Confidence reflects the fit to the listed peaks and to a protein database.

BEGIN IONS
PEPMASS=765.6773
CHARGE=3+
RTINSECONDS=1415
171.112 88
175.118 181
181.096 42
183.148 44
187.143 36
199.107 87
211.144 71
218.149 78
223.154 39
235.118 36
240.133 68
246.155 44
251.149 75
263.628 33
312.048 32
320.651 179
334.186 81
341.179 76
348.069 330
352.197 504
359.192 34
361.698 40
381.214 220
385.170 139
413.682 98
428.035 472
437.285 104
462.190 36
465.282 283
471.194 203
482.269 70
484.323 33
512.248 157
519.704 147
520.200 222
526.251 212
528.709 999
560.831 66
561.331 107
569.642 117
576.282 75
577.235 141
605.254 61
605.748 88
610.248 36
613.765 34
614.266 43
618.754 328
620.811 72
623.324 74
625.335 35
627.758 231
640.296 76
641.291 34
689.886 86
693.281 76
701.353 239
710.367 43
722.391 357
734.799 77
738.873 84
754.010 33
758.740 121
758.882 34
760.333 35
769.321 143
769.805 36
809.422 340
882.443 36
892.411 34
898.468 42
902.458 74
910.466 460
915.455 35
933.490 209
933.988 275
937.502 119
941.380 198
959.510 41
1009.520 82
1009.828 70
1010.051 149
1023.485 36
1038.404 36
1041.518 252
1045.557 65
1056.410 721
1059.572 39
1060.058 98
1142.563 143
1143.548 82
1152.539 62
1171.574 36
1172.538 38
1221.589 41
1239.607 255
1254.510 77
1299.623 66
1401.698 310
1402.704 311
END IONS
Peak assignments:
y2 218.149
y3 381.214
y4 512.248
y5 625.335
y6 722.391
y6 2+ 361.698
y7 809.422
y8 910.466
y9 1041.518
y10 1142.563
y11 1239.607
b4 526.251
b4 2+ 263.628
b5 640.296
b5 2+ 320.651
b6 2+ 385.170
b7 2+ 413.682
b8 941.380
b8 2+ 471.194
b9 1056.410
b9 2+ 528.709
b10 2+ 577.235
b11 1254.510
b11 2+ 627.758
b12 2+ 693.281
y11-H2O 1221.589
b8-H2O 2+ 462.190
b9-H2O 1038.404
b9-H2O 2+ 519.704
b9-NH3 2+ 520.200
b11-H2O 2+ 618.754
b13-H2O 2+ 734.799
PT-CO internal 171.112
PT-H2O internal 181.096
PL-CO internal 183.148
PT internal 199.107
PL internal 211.144
PLMYA internal 576.282
Match: (+27.99)-RFGHNEGDDPTMTSPLMYAK (0.80) or none of these (0.20)

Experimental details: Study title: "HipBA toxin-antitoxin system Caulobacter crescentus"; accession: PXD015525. In terms of species, the sample is from Caulobacter vibrioides NA1000. The sample: strain: NA1000; material: cells; genotype: wild type; time: exponential phase; medium: PYE; extract: SCX fraction, IMAC phosphopeptide enrichment. The protease here was trypsin. Fragmentation by HCD; spectra measured on Q Exactive.